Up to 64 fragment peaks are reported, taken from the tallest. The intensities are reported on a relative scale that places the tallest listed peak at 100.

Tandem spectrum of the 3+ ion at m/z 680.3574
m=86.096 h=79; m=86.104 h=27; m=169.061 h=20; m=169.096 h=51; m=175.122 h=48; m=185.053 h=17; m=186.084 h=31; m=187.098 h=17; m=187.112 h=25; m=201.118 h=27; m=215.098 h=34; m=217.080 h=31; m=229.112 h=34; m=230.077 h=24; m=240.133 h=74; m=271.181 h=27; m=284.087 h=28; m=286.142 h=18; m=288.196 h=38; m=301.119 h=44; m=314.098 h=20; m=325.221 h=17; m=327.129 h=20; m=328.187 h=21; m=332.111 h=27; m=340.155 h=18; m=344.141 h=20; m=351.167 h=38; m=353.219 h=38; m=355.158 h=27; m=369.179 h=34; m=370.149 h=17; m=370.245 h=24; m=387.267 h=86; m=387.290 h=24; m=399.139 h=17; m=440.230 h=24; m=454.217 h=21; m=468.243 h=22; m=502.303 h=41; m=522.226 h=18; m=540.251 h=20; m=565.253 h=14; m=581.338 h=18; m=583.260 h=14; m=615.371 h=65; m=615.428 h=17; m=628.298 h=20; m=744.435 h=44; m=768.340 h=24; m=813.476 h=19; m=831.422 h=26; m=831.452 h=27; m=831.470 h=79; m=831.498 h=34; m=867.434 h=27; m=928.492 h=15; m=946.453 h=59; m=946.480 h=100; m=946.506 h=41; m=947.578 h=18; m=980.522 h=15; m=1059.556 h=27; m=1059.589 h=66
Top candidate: ANDIDVPAALIDSEIDVLR (99%)
PTMs: none | Formula: C88H147N23O32 | Theoretical neutral mass: 2038.0582 Da | Precursor error: -3.9 ppm | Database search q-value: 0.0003 | Protein: Trigger factor (tig, P0A851) | Species: Escherichia coli | Residues the ladder does not order: A1-N2, I4-V6, P7-A9, V17-L18
Fragment assignments:
m=86.096 h=79 "imm(L/I)"; m=86.104 h=27 "n/a"; m=169.061 h=20 "b2-NH3"; m=169.096 h=51 "n/a"; m=175.122 h=48 "y1"; m=185.053 h=17 "n/a"; m=186.084 h=31 "b2"; m=187.098 h=17 "n/a"; m=187.112 h=25 "n/a"; m=201.118 h=27 "n/a"; m=215.098 h=34 "n/a"; m=217.080 h=31 "n/a"; m=229.112 h=34 "n/a"; m=230.077 h=24 "n/a"; m=240.133 h=74 "n/a"; m=271.181 h=27 "y2-NH3"; m=284.087 h=28 "b3-NH3"; m=286.142 h=18 "n/a"; m=288.196 h=38 "n/a"; m=301.119 h=44 "b3"; m=314.098 h=20 "internal DSE-H2O"; m=325.221 h=17 "n/a"; m=327.129 h=20 "n/a"; m=328.187 h=21 "internal IDV"; m=332.111 h=27 "internal DSE"; m=340.155 h=18 "n/a"; m=344.141 h=20 "n/a"; m=351.167 h=38 "n/a"; m=353.219 h=38 "internal PAAL"; m=355.158 h=27 "n/a"; m=369.179 h=34 "n/a"; m=370.149 h=17 "n/a"; m=370.245 h=24 "y3-NH3"; m=387.267 h=86 "y3"; m=387.290 h=24 "n/a"; m=399.139 h=17 "n/a"; m=440.230 h=24 "n/a"; m=454.217 h=21 "n/a"; m=468.243 h=22 "n/a"; m=502.303 h=41 "y4"; m=522.226 h=18 "n/a"; m=540.251 h=20 "n/a"; m=565.253 h=14 "n/a"; m=581.338 h=18 "internal PAALID"; m=583.260 h=14 "n/a"; m=615.371 h=65 "y5"; m=615.428 h=17 "n/a"; m=628.298 h=20 "b6"; m=744.435 h=44 "y6"; m=768.340 h=24 "n/a"; m=813.476 h=19 "n/a"; m=831.422 h=26 "n/a"; m=831.452 h=27 "y7"; m=831.470 h=79 "n/a"; m=831.498 h=34 "n/a"; m=867.434 h=27 "b9"; m=928.492 h=15 "y8-H2O"; m=946.453 h=59 "n/a"; m=946.480 h=100 "y8"; m=946.506 h=41 "n/a"; m=947.578 h=18 "n/a"; m=980.522 h=15 "b10"; m=1059.556 h=27 "y9"; m=1059.589 h=66 "n/a"

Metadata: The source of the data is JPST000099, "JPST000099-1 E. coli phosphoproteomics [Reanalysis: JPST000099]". Taxonomy: Escherichia coli. The sample: extract: phosphopeptide enrichment. Enzyme: trypsin. The instrument was TripleTOF 5600.